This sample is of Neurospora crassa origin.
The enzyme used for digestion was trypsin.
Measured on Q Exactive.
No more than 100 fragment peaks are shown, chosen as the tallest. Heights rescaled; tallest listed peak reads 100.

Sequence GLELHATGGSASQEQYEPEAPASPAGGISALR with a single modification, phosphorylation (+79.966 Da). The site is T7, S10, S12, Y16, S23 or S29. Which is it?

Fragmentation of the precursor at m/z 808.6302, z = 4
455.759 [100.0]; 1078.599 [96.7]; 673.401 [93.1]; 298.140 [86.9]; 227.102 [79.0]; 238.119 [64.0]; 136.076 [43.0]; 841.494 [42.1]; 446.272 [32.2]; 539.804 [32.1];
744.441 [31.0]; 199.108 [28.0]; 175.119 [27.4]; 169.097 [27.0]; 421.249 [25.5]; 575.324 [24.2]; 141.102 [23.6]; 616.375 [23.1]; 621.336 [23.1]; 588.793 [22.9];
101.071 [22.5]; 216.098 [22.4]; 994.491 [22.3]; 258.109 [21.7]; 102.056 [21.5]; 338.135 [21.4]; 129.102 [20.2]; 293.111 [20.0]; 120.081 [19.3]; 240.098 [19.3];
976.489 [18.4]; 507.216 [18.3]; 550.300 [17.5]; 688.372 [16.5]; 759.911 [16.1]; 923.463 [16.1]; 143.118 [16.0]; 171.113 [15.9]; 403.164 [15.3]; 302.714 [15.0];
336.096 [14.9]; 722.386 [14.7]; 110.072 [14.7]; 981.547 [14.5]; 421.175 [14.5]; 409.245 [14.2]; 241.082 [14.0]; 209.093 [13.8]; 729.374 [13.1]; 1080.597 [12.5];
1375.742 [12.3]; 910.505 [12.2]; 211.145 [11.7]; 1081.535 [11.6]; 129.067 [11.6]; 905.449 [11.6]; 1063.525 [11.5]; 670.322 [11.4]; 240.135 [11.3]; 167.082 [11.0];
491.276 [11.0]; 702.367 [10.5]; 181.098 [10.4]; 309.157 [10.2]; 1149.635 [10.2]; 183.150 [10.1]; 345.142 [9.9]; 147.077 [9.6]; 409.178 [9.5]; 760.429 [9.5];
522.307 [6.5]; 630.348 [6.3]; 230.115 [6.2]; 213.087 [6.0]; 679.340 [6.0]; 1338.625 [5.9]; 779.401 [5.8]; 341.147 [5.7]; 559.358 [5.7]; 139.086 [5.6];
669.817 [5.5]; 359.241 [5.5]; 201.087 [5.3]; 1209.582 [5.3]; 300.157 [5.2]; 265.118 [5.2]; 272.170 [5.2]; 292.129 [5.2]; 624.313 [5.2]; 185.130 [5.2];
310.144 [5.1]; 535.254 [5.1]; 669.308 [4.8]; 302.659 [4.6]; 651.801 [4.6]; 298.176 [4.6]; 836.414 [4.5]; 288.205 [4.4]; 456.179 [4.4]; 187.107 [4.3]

The modification lies on S23, hence GLELHATGGSASQEQYEPEAPAS(ph)PAGGISALR. For y4 at 446.272, y7 at 673.401 and y9 at 841.494, S23 gives a match and placement on S29 gives none. Checked against y12²⁺ at 588.793 and y13²⁺ at 624.313: S23 fits, no fit for Y16. Take y12²⁺ at 588.793, b12 at 1081.535 and b14 at 1338.625: this evidence fits S23 and not S12.

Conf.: very strong
Labelled peaks: immonium Q at 101.071 | immonium E at 102.056 | immonium H at 110.072 | int AG at 129.067 | immonium Y at 136.076 | int AP-CO at 141.102 | a2 at 143.118 | int AP at 169.097 | b2 at 171.113 | y1 at 175.119 | int AL at 185.130 | int EP-CO at 199.108 | int EA at 201.087 | int EP-H2O at 209.093 | int SQ at 216.098 | int EP at 227.102 | int ATG at 230.115 | int QE-H2O at 240.098 | int APA at 240.135 | int QE at 258.109 | y2 at 288.205 | int QY at 292.129 | int PEA at 298.140 | b3 at 300.157 | int PAS(ph) at 336.096 | int SQE at 345.142 | y3 at 359.241 | int EQY-H2O at 403.164 | int EQY at 421.175 | y9²⁺ at 421.249 | y4 at 446.272 | y10-H3PO4²⁺ at 455.759 | y11-H3PO4²⁺ at 491.276 | a5 at 522.307 | y12-H3PO4²⁺ at 539.804 | b5 at 550.300 | y5 at 559.358 | y13-H3PO4²⁺ at 575.324 | y12²⁺ at 588.793 | y6 at 616.375 | b6 at 621.336 | y13²⁺ at 624.313 | b14²⁺ at 669.817 | y7 at 673.401 | y15-H3PO4²⁺ at 688.372 | b7 at 722.386 | y8 at 744.441 | b8 at 779.401 | b9 at 836.414 | y9 at 841.494 | b10-H2O at 905.449 | y10-H3PO4 at 910.505 | b10 at 923.463 | b11-H2O at 976.489 | y11-H3PO4 at 981.547 | b11 at 994.491 | b12-H2O at 1063.525 | y12-H3PO4 at 1078.599 | b12 at 1081.535 | y13-H3PO4 at 1149.635 | b13 at 1209.582 | b14 at 1338.625 | y15-H3PO4 at 1375.742